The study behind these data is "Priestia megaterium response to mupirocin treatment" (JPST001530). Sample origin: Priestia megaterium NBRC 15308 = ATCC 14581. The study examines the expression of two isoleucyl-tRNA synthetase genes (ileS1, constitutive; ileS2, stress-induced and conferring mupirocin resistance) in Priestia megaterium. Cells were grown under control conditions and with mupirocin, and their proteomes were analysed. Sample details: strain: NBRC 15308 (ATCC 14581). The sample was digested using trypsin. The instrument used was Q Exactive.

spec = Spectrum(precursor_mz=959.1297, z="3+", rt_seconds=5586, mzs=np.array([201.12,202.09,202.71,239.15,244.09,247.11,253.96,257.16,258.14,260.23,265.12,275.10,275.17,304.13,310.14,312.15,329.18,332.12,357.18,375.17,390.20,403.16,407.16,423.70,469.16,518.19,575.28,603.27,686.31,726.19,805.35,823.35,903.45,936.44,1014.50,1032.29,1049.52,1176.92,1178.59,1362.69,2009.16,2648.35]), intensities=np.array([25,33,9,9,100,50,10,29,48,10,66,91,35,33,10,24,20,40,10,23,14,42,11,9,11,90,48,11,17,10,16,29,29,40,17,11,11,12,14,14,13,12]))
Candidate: EYGADILPVDSEHSAIFQSLQGQDQK (0.60)
Ion assignments: y2 (275.17); y3 (390.20); y5 (575.28); y8 (903.45); y10 (1178.59); y12 (1362.69); y2-H2O (257.16); y2-NH3 (258.14); y6-NH3 (686.31); y9-NH3 (1014.50); b2-H2O (275.10); b3-H2O (332.12); b4-H2O (403.16); b5-H2O (518.19); a2 (265.12); int SL (201.12); int QD (244.09); int PVD (312.15); int QSL (329.18); int GADI (357.18); int YGAD (407.16)